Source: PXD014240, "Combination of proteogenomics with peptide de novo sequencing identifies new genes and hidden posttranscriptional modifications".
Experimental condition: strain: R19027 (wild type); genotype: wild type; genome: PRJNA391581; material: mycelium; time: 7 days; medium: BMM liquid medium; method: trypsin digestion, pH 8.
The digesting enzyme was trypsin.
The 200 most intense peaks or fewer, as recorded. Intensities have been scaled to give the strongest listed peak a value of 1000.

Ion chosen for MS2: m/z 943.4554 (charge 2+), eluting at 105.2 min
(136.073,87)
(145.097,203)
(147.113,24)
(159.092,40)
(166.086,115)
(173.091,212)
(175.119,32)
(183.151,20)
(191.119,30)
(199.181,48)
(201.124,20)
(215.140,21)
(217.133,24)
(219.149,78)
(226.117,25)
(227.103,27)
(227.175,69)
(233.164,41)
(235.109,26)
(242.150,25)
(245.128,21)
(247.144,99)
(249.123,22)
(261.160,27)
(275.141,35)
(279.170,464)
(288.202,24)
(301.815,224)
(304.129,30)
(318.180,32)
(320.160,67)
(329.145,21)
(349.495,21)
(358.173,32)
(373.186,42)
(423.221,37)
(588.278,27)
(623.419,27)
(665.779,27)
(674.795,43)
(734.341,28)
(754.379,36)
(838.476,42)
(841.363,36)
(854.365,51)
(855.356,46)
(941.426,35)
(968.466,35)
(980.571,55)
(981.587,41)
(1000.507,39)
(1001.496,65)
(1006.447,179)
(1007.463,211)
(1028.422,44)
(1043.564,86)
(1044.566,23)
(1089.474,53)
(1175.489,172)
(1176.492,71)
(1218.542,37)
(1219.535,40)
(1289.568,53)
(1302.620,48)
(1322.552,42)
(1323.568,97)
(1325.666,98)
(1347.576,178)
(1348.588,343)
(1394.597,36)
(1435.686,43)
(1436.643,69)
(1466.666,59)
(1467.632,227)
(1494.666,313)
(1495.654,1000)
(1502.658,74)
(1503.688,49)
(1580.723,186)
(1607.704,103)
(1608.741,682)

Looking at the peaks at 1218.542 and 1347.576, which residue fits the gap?
Subtraction gives 129.034, which matches the residue mass of glutamate (E) (129.043).

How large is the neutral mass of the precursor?
Mass (neutral) 1884.896 Da, computed as (m/z − 1.00728) × 2.

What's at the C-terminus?
Phenylalanine (F)

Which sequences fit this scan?
TAFSSFIDHPDEFIIF
Estimated probability: 99%
Other possibilities: none close

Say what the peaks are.
m/z 145.097: a2
m/z 166.086: y1
m/z 173.091: b2
m/z 261.160: y2-18
m/z 279.170: y2
m/z 320.160: b3
m/z 754.379: b7
m/z 1006.447: b9
m/z 1218.542: b11
m/z 1219.535: b11 13C
m/z 1347.576: b12
m/z 1466.666: a13
m/z 1494.666: b13

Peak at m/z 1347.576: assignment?
At m/z 1347.576: b12, corresponding to the first 12 residues (TAFSSFIDHPDE), charge 1+.

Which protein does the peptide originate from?
E3 ubiquitin-protein ligase PEP5 (SMACR_04158, A0A8S8ZQ59), residues 646 to 661.

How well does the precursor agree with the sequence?
m/z (calc) = 943.4540; error = +1.5 ppm.

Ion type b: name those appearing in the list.
b2, b3, b7, b9, b11, b12 and b13.